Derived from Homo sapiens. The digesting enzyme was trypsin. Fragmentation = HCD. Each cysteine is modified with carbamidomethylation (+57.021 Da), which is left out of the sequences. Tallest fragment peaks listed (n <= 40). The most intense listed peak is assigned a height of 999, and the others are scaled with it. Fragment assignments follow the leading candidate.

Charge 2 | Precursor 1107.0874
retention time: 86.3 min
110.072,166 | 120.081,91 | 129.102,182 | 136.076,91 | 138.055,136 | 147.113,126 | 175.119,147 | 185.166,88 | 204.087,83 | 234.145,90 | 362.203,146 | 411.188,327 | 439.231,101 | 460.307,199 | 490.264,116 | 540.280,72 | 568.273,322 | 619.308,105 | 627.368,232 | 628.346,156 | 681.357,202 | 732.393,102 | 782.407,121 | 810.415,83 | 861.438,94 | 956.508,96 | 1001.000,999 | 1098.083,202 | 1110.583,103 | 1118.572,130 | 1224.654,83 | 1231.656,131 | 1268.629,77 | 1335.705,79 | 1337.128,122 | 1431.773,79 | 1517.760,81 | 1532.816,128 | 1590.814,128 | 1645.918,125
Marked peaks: y1+ +K 147.11, y3+ +SQ 362.20, y4+ +Q 490.26, y5+ +E 619.31, y6+ +L 732.39, y7+ +E 861.44, y9+ +EK 1118.57, y10+ +L 1231.66, y12+ +SL 1431.77, y13+ +T 1532.82, y14+ +L 1645.92, y16++ +HE 956.51, b4+ 439.23, b5+ +E 568.27, b6+ +L 681.36, b7+ +T 782.41, b11+ 1224.65, y1-H2O+ 129.10, b12-NH3+ 1335.71, a5+ 540.28, prec-H2O++ 1098.08, immonium H 110.07
Best candidate: LSTHELTSLLEKELEQSQK, very high, 99%
Mods: none
Elemental formula: C95H161N25O35
Theoretical neutral mass: 2212.1587 Da
Explained intensity: 47%
Bonds covered: 14 of 18
Protein's organism: Homo sapiens
Precursor neutral mass: 2212.160 Da
Order not fixed by the main ion series: L1-T3, S8-L9, S17-Q18